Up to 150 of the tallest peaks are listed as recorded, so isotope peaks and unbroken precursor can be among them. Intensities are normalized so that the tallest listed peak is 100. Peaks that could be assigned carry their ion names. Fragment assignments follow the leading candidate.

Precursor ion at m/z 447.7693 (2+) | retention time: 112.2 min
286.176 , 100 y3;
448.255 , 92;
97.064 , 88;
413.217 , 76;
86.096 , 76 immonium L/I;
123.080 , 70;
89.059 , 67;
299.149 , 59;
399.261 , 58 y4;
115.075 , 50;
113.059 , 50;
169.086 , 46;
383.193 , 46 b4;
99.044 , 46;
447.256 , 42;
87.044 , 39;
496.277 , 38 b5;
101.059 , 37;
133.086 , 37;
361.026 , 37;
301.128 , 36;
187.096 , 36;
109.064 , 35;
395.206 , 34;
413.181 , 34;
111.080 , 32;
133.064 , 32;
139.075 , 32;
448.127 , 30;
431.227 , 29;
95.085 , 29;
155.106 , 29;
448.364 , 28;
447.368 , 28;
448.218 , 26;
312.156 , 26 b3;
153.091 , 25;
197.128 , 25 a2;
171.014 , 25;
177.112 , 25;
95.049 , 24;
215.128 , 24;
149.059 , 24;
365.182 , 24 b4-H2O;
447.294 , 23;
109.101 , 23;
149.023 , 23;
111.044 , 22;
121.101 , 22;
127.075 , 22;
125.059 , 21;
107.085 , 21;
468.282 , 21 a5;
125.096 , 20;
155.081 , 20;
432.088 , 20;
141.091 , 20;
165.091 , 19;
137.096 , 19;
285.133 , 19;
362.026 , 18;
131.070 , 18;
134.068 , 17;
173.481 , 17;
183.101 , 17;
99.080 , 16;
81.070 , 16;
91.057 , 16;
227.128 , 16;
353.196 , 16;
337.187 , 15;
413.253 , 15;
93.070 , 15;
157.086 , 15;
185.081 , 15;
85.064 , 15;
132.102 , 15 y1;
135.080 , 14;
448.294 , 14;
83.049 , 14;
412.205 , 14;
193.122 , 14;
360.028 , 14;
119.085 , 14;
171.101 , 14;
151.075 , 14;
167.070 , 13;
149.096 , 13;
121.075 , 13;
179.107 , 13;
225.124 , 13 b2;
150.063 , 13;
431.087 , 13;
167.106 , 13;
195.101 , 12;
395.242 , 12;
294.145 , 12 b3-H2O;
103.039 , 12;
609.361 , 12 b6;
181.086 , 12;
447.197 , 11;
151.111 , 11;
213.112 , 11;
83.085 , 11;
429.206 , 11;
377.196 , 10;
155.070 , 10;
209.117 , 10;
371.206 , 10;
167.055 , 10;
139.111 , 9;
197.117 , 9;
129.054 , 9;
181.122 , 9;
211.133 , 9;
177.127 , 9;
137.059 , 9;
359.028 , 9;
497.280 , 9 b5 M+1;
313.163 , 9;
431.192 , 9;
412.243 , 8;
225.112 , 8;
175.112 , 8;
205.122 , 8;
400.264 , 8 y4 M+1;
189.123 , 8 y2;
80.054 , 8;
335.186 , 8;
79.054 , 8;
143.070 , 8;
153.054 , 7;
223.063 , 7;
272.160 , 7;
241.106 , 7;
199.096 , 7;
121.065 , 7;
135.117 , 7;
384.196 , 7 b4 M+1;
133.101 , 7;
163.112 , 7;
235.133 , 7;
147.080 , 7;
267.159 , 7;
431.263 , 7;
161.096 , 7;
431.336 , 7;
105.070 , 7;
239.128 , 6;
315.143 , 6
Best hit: (pyro)-QLSAILPGL (prob. 99%)
Chemical formula: C42H71N9O12; Precursor mass error: +2.0 ppm; Intensity explained: 16%; Bonds covered: 7 of 8; Stretches of unproven order: Q1-L2

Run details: The origin of the sample is Homo sapiens. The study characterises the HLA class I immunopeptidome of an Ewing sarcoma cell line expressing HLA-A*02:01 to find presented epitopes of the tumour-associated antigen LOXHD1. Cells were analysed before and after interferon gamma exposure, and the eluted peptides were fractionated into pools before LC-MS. Sample details: run type: fraction series; strain: SK-N-MC expressing HLA-A*02:01; material: cells; health: Ewing sarcoma; treatment: interferon gamma; dose: 100 IU/mL; time: 24 h; extract: HLA class I peptides (bb7.2 immunoprecipitation); fraction: 1. The analysis was done without digesting the sample with a protease. For these measurements the instrument was Orbitrap Fusion and fragmentation was done by HCD.